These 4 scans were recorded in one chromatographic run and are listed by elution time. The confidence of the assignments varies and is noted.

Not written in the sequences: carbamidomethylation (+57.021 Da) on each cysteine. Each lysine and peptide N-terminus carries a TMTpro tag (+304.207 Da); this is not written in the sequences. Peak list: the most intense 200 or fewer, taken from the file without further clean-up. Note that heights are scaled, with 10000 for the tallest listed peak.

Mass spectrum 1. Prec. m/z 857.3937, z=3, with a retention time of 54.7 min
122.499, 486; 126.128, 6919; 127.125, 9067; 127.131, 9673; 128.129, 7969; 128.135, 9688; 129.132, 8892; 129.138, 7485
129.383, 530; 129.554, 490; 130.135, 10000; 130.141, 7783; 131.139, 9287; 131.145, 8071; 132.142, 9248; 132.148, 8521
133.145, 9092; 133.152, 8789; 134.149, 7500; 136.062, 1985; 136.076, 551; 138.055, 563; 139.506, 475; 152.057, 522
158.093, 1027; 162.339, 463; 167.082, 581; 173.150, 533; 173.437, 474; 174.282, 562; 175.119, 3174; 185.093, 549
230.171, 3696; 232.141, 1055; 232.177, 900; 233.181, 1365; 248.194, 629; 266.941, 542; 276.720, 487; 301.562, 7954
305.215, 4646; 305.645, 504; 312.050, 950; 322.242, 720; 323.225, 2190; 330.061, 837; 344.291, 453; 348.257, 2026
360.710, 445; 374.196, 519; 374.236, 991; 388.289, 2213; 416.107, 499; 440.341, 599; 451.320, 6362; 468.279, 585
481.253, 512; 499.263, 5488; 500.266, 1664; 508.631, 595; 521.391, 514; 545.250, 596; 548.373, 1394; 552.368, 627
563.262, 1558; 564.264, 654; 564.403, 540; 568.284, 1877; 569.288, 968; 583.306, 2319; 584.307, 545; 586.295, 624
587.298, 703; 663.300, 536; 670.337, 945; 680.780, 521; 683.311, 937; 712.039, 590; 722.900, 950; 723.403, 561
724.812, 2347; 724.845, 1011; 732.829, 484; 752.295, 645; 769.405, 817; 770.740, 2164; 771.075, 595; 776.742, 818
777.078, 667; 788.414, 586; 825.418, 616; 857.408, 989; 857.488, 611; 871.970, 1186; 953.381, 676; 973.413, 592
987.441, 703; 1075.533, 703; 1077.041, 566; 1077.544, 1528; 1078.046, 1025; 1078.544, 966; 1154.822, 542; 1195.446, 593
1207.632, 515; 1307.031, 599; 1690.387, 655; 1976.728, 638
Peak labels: 175.119 is y(1); 232.141 is y(2); 563.262 is y(5); 468.279 is b(1); 583.306 is b(2); 670.337 is b(3); 769.405 is b(4); 722.900 is b(7)++; 158.093 is y(1)-NH3; 499.263 is y(5)-CH4SO; 545.250 is y(5)-H2O; 136.076 is immonium Y; 305.215 is whole tag; 126.128 is reporter ion; 127.125 is reporter ion; 127.131 is reporter ion; 128.129 is reporter ion; 128.135 is reporter ion; 129.132 is reporter ion; 129.138 is reporter ion; 130.135 is reporter ion; 130.141 is reporter ion; 131.139 is reporter ion; 131.145 is reporter ion; 132.142 is reporter ion; 132.148 is reporter ion; 133.145 is reporter ion; 133.152 is reporter ion; 134.149 is reporter ion; 500.266 is y(5)-CH4SO iso1; 564.264 is y(5) iso1; 584.307 is b(2) iso1; 723.403 is b(7)++ iso1
ID: YDSVNEKLS[+79.9663]DS[+79.9663]PSM[+15.9949]GR with an M+1 precursor
Est. probability: 80%
Observed mass: 2569.159 Da (M+1 peak)

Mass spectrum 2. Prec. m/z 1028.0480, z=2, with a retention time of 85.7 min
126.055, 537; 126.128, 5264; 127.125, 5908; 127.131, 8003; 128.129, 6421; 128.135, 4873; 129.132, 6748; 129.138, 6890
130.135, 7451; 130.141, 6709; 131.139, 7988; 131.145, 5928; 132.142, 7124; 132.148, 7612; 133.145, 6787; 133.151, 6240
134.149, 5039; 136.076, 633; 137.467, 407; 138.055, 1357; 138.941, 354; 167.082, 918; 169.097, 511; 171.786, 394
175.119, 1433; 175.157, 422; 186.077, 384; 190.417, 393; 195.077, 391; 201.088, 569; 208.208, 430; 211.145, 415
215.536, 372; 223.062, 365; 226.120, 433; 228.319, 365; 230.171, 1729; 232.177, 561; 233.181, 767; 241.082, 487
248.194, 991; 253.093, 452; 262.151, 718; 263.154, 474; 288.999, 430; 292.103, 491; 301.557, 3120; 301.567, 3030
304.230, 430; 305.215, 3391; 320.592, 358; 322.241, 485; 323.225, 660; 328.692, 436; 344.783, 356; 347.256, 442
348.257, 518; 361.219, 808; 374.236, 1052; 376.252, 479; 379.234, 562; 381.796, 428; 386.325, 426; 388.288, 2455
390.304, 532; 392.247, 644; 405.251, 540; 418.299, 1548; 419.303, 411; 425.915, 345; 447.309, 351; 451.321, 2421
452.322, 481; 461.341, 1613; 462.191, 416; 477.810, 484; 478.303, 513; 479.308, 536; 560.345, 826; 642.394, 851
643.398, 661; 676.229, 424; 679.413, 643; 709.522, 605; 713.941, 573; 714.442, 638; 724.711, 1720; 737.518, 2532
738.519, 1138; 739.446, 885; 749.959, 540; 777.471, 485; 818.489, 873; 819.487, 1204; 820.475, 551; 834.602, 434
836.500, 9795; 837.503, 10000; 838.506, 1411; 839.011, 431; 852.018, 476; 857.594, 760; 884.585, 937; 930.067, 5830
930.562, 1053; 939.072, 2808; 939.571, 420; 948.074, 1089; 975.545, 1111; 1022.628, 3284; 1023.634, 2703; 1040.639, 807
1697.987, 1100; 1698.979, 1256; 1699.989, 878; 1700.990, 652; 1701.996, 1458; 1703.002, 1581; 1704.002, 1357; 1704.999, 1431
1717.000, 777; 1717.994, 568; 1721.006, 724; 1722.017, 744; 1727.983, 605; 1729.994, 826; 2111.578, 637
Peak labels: 175.119 is y(1); 262.151 is y(2); 361.219 is y(3); 642.394 is y(6); 739.446 is y(7); 836.500 is y(8); 737.518 is b(1); 884.585 is b(2); 818.489 is y(8)-H2O; 709.522 is a(1); 305.215 is whole tag; 126.128 is reporter ion; 127.125 is reporter ion; 127.131 is reporter ion; 128.129 is reporter ion; 128.135 is reporter ion; 129.132 is reporter ion; 129.138 is reporter ion; 130.135 is reporter ion; 130.141 is reporter ion; 131.139 is reporter ion; 131.145 is reporter ion; 132.142 is reporter ion; 132.148 is reporter ion; 133.145 is reporter ion; 133.151 is reporter ion; 134.149 is reporter ion; 643.398 is y(6) iso1; 738.519 is b(1) iso1; 819.487 is y(8)-H2O iso1; 837.503 is y(8) iso1; 838.506 is y(8) iso2
ID: KFS[+79.9663]S[+79.9663]PPPLAVSR with an M+1 precursor
Est. probability: 99%
Calculated monoisotopic mass: 2053.0660 Da
From protein: Ras-specific guanine nucleotide-releasing factor 2 (Rasgrf2, P70392)
Taxon: Mus musculus
Observed mass: 2054.081 Da (M+1 peak)

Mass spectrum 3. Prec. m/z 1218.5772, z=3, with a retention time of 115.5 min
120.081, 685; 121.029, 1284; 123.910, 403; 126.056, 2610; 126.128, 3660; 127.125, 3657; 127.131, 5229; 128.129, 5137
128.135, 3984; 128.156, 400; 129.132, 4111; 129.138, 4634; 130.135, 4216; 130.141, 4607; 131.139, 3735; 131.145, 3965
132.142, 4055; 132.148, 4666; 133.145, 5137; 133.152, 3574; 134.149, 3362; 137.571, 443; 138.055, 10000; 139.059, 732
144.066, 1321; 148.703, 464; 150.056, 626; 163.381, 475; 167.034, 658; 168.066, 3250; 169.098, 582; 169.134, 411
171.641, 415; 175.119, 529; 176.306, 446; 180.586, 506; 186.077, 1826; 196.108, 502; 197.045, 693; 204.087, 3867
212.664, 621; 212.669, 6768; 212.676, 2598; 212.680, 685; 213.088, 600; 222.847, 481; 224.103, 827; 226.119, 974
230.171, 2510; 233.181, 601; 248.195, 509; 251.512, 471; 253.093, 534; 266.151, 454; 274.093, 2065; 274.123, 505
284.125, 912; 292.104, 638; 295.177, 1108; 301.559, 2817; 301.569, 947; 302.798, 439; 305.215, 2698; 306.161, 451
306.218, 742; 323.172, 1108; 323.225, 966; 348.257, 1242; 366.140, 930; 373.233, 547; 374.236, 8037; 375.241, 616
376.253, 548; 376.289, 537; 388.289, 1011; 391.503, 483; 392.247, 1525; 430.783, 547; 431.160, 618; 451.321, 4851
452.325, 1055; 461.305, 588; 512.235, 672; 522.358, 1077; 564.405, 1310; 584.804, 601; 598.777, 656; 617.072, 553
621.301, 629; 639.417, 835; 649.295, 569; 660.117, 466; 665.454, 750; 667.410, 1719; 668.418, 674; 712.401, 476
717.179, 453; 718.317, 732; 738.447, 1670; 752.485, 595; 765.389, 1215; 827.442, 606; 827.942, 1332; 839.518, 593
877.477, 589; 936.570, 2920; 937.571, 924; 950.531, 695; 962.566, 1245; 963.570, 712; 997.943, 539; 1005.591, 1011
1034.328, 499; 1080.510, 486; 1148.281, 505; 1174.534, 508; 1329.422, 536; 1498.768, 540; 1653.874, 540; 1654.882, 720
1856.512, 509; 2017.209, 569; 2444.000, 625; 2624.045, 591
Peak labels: 451.321 is y(1); 564.405 is y(2); 665.454 is y(3); 752.485 is y(4); 839.518 is y(5); 936.570 is y(6); 765.389 is b(4); 1005.591 is y(7)-H3PO4; 1653.874 is y(13)-H3PO4; 827.442 is y(13)-H3PO4++; 667.410 is b(4)-H3PO4; 738.447 is b(5)-H3PO4; 305.215 is whole tag; 126.128 is reporter ion; 127.125 is reporter ion; 127.131 is reporter ion; 128.129 is reporter ion; 128.135 is reporter ion; 129.132 is reporter ion; 129.138 is reporter ion; 130.135 is reporter ion; 130.141 is reporter ion; 131.139 is reporter ion; 131.145 is reporter ion; 132.142 is reporter ion; 132.148 is reporter ion; 133.145 is reporter ion; 133.152 is reporter ion; 134.149 is reporter ion; 306.218 is whole tag iso1; 452.325 is y(1) iso1; 668.418 is b(4)-H3PO4 iso1; 827.942 is y(13)-H3PO4++ iso1; 937.571 is y(6) iso1; 1654.882 is y(13)-H3PO4 iso1
ID: S[+79.9663]PPVAM[+15.9949]ETASTGMAAVPDALDHS[+79.9663]PSSTLK with an M+1 precursor
Est. probability: 90%
Calculated monoisotopic mass: 3651.7100 Da
From protein: Reticulon-1 (Rtn1, Q8K0T0)
Taxon: Mus musculus
Observed mass: 3652.710 Da (M+1 peak)

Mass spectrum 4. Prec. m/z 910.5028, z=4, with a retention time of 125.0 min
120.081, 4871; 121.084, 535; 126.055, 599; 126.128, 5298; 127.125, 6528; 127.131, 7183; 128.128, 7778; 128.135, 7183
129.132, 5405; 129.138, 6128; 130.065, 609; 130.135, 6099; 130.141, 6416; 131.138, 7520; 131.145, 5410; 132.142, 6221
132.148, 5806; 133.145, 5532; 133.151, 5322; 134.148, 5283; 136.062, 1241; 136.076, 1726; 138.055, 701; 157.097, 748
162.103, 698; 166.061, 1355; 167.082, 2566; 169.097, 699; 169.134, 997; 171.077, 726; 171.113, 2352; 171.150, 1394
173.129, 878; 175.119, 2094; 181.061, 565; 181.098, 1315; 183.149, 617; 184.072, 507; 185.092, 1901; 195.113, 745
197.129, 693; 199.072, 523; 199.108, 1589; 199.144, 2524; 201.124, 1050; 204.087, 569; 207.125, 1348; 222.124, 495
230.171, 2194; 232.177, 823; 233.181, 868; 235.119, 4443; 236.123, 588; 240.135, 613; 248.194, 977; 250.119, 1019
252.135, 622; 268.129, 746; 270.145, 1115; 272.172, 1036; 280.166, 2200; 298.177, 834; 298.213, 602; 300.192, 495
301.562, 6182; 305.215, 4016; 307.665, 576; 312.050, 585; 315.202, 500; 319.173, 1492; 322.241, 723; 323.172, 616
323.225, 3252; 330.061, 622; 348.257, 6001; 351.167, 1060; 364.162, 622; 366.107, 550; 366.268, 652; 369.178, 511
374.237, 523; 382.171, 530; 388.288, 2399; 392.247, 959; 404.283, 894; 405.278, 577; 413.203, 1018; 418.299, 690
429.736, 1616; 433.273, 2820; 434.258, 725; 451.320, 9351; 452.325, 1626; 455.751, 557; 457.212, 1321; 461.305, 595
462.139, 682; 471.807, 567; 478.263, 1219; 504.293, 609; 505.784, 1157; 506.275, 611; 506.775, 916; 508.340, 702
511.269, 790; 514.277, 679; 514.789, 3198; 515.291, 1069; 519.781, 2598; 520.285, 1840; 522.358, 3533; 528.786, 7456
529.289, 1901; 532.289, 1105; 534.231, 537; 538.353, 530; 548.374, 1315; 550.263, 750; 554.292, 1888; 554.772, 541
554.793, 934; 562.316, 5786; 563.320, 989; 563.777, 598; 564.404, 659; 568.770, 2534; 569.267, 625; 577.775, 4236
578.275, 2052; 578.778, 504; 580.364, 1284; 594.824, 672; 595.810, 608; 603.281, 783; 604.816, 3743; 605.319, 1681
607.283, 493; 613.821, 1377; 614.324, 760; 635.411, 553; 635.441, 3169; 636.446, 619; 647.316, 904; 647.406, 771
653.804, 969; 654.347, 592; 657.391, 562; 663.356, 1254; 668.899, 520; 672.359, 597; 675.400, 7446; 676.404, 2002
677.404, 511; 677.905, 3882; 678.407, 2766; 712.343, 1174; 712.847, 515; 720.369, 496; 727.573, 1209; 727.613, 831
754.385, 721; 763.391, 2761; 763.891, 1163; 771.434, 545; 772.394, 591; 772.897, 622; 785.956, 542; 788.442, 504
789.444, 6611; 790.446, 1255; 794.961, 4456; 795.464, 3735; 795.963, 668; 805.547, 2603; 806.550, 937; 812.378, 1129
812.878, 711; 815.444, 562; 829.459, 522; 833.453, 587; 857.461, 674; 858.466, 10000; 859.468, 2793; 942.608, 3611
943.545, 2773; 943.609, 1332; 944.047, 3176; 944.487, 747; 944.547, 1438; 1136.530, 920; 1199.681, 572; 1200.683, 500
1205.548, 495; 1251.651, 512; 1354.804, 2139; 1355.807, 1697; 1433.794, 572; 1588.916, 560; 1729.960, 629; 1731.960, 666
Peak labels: 451.320 is y(1); 522.358 is y(2); 635.441 is y(3); 805.547 is y(5); 942.608 is y(6); 471.807 is y(6)++; 433.273 is b(1); 562.316 is b(2); 675.400 is b(3); 789.444 is b(4); 668.899 is y(10)-NH3++; 785.956 is y(12)-NH3++; 657.391 is b(3)-H2O; 771.434 is b(4)-H2O; 858.466 is b(5)-H3PO4; 1136.530 is b(7)-H2O; 405.278 is a(1); 647.406 is a(3); 280.166 is int(IPS-H2O); 298.177 is int(IPS); 298.213 is int(VVV); 300.192 is int(TVV); 366.107 is int(S[+79.9663]PT); 532.289 is int(PSIPH); 305.215 is whole tag; 126.128 is reporter ion; 127.125 is reporter ion; 127.131 is reporter ion; 128.128 is reporter ion; 128.135 is reporter ion; 129.132 is reporter ion; 129.138 is reporter ion; 130.135 is reporter ion; 130.141 is reporter ion; 131.138 is reporter ion; 131.145 is reporter ion; 132.142 is reporter ion; 132.148 is reporter ion; 133.145 is reporter ion; 133.151 is reporter ion; 134.148 is reporter ion; 452.325 is y(1) iso1; 563.320 is b(2) iso1; 636.446 is y(3) iso1; 676.404 is b(3) iso1; 677.404 is b(3) iso2; 790.446 is b(4) iso1; 806.550 is y(5) iso1; 859.468 is b(5)-H3PO4 iso1; 943.609 is y(6) iso1
ID: QEINS[+79.9663]PTSTVVVIPSIPHPSLNHGLLAK with an M+2 precursor
Est. probability: 90%
Calculated monoisotopic mass: 3635.9937 Da
From protein: Neurobeachin (Nbea, Q9EPN1)
Taxon: Mus musculus
Observed mass: 3637.982 Da (M+2 peak)

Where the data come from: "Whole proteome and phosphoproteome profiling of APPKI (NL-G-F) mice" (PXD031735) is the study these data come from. Sample species: Mus musculus. Sample conditions: material: brain. Protease used: trypsin. Mass spectrometer Q Exactive HF, fragmentation HCD.